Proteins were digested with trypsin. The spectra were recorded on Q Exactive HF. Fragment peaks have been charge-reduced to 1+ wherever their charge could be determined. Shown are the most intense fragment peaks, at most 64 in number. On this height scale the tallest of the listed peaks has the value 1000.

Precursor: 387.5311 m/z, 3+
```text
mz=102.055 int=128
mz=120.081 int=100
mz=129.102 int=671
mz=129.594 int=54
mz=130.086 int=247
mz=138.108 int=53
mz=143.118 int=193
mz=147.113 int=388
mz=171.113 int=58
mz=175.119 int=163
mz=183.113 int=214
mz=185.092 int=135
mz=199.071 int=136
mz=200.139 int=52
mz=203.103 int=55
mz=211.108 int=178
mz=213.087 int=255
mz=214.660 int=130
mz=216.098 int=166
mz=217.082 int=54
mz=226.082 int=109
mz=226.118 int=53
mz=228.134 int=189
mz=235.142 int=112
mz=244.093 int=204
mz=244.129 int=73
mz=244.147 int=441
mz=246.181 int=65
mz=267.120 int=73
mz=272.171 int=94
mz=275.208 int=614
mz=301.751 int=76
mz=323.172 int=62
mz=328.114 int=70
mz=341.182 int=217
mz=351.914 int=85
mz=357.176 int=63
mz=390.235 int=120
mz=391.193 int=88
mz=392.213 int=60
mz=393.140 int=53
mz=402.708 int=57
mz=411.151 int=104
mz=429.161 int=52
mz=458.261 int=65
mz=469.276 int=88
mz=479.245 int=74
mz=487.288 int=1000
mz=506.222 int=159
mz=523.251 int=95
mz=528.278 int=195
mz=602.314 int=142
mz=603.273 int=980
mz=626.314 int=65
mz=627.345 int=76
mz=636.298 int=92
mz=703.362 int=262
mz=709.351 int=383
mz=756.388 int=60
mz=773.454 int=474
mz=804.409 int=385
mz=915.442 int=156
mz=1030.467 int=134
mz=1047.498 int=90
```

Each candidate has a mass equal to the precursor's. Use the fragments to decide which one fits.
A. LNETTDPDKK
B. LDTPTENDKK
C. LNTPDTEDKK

A; LNETTDPDKK. Match counts for b and y ions: 13 for A, 5 for B and 6 for C.

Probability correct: 99%
Assigned peaks: 147.113 y1+ +K, 275.208 y2+ +K, 138.108 y2++, 390.235 y3+ +D, 487.288 y4+ +P, 244.147 y4++, 602.314 y5+ +D, 703.362 y6+ +T, 804.409 y7+ +T, 402.708 y7++, 1047.498 y9+ +NE, 228.134 b2+ +LN, 357.176 b3+ +E, 129.102 y1-H2O+, 130.086 y1-NH3+, 129.594 y2-NH3++, 469.276 y4-H2O+, 235.142 y4-H2O++, 915.442 y8-H2O+, 1030.467 y9-NH3+, 211.108 b2-NH3+, 200.139 a2+, 185.092 internal DP-CO, 199.071 internal TD-H2O, 203.103 internal TT, 213.087 internal DP, 216.098 internal NE-CO, 217.082 internal TD, 226.082 internal NE-H2O, 244.093 internal NE, 244.129 internal DK, 328.114 internal DPD, 341.182 internal PDK, 429.161 internal TDPD, 102.055 imm(E)